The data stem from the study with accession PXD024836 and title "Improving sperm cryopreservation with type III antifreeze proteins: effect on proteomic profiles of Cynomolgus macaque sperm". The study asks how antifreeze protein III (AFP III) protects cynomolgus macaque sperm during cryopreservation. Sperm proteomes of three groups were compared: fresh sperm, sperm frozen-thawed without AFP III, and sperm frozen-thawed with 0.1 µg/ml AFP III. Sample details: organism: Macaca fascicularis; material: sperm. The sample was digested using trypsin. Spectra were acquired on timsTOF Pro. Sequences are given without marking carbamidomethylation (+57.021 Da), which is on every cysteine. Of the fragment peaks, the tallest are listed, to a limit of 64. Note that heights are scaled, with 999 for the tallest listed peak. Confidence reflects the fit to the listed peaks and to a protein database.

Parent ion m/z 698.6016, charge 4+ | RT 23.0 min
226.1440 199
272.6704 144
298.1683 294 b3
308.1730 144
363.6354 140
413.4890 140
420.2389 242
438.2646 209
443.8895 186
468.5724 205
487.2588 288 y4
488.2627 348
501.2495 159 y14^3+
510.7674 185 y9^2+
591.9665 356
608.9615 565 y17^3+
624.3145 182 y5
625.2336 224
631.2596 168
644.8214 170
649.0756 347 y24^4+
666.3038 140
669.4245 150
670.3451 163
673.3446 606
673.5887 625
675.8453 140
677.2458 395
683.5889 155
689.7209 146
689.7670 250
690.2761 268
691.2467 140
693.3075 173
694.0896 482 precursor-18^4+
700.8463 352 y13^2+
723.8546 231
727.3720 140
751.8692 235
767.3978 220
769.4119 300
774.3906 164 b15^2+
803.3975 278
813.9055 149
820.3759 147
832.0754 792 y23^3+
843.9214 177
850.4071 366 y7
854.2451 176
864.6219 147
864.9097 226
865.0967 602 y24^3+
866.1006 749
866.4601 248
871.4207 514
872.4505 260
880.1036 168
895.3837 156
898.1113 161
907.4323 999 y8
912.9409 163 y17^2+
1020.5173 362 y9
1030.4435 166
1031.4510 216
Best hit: TPVSSLRPEPPETGVSHLGPEHPNTR (probable)
Mods: none | Chemical formula: C120H191N37O40 | Precursor error: -9.9 ppm | Bond coverage: 11 of 25 | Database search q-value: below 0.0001 | Residues whose order the peaks leave open: T1-P2, S4-E9, P10-E12, G14-V15, S16-H17, P20-E21, P23-R26